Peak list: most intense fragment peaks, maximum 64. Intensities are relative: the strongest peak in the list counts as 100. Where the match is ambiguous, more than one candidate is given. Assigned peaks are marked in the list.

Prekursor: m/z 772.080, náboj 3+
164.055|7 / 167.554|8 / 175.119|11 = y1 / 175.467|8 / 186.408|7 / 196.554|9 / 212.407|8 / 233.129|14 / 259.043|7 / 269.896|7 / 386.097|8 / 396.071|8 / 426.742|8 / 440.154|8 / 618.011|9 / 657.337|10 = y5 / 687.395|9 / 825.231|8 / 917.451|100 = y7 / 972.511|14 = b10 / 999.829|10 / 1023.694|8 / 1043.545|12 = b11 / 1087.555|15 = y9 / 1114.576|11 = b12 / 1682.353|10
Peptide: LPAALGYTQGAALGIPYFTAYR
Conf.: probable, 90%
Also possible: none close
Molecular formula: C110H164N26O29
Backbone bonds with an ion: 7 of 21
Protein match: Crystallin, zeta (quinone reductase) (CRYZ, A0A671VR93)
Location: 117-138
Species: Sparus aurata
Order not fixed by the main ion series: L1-G10, G14-I15, P16-Y17, F18-Y21

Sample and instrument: The sample is from Sparus aurata. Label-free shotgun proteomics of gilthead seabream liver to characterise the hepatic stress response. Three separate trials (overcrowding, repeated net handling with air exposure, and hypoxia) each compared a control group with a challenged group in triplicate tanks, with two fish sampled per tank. The sample was digested using trypsin. Instrument: Q Exactive.